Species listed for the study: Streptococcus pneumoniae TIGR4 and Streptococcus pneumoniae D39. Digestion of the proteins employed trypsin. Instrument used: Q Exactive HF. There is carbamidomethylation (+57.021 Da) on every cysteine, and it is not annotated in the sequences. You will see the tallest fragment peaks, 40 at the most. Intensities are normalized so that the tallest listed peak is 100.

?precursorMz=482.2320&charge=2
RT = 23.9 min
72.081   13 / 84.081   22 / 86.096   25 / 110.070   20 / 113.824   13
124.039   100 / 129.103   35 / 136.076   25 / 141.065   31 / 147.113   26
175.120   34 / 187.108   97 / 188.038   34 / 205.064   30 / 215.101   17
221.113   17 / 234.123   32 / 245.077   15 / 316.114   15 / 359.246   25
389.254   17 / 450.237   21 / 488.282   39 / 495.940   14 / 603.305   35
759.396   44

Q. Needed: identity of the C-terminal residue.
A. The residue is arginine (R).

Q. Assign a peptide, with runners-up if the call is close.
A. GM[Oxidation]GVDEALR
Assignment confidence: 99%
Next best: none close

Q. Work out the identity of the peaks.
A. y1 (175.120); y3 (359.246); y4 (488.282); y5 (603.305); y7 (759.396); b2 (205.064); b2-CH4SO (141.065); internal-DEA (316.114); imm. V (72.081); imm. L/I (86.096)

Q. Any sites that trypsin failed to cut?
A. None were missed.

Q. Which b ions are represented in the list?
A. b2.

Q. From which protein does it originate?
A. GTPase Obg (obg, Q04KK7, Streptococcus pneumoniae), residues 407 to 415.